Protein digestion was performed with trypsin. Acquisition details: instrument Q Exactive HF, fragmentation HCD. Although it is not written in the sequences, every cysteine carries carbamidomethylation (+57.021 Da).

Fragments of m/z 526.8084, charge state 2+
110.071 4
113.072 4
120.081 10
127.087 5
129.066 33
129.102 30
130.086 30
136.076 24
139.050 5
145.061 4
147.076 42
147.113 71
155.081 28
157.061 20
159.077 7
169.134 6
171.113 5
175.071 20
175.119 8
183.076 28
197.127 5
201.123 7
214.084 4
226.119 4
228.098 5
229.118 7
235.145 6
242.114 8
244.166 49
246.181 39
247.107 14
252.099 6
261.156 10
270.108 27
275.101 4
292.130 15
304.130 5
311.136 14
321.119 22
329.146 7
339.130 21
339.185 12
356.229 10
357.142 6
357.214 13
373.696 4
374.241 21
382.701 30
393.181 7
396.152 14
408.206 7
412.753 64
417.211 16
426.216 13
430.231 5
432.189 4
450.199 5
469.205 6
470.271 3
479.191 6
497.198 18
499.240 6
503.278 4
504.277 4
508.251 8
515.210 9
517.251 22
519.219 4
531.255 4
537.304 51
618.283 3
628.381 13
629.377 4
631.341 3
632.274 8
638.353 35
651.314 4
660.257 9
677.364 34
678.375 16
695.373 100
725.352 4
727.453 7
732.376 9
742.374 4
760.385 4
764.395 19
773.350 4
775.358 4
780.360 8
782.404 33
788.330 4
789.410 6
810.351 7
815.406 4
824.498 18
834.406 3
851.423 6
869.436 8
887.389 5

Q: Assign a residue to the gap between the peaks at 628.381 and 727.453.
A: A difference of 99.072 is observed; it matches valine (V), residue mass 99.068.

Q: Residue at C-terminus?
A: That is lysine (K).

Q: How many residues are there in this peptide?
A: Its length is 9 residues.

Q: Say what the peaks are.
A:
y1: 147.113
y5: 628.381
y6: 727.453
y7: 824.498
y7(2+): 412.753
y8(2+): 470.271
b2: 229.118
y1-18: 129.102
y1-17: 130.086
a2: 201.123

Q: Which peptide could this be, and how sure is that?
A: LDPVVRPEK
P(correct): 95%
Alternative assignments: none

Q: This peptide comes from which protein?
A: Microfibril associated protein 2 (MFAP2, A0A8D2ZD50), residues 67 to 75; number of other genes with the same peptide: 1.

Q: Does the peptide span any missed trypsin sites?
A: No.

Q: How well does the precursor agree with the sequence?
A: The m/z should be 526.8086 in theory, so the error is -0.3 ppm.

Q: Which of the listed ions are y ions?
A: y1, y5, y6, y7 and y8.